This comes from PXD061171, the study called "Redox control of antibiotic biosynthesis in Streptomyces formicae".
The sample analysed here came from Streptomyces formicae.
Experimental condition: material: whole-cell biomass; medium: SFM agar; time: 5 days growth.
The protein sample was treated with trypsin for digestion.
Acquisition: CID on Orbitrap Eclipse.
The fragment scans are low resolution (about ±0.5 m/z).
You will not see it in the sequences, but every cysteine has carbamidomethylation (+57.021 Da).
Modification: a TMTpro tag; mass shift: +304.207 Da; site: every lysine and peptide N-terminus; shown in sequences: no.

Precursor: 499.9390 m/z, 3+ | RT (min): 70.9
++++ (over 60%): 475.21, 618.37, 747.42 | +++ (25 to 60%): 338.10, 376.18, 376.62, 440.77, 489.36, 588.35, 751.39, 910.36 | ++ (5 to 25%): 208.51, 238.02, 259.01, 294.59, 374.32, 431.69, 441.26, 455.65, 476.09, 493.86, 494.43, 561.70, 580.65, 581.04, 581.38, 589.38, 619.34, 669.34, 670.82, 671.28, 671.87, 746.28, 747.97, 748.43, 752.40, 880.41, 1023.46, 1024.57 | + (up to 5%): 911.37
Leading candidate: ALEEYLHYR
Posterior probability: 99%
Could also be: -
Modified residues: only the fixed ones | Molecular formula: C63[13C]7H105N15[15N]2O19 | Calculated mass: 1496.7948 Da | Precursor error: +0.2 ppm | Matched intensity: 76% | Species: Streptomyces formicae | Measured neutral mass: 1496.795 Da | Order taken from the database: Y8-R9
Assignments:
- 238.02: y3++
- 294.59: y4++
- 338.10: y2
- 374.32: b4++
- 376.62: y5++
- 431.69: y6-H2O++
- 440.77: y6++
- 455.65: b5++
- 475.21: y3
- 476.09: y3 13C
- 489.36: b2
- 493.86: prec-H2O+++
- 561.70: y8++
- 580.65: b7++
- 588.35: y4
- 589.38: y4 13C
- 618.37: b3
- 619.34: b3 13C
- 747.42: b4
- 751.39: y5
- 752.40: y5 13C
- 880.41: y6
- 910.36: b5
- 911.37: b5 13C
- 1023.46: b6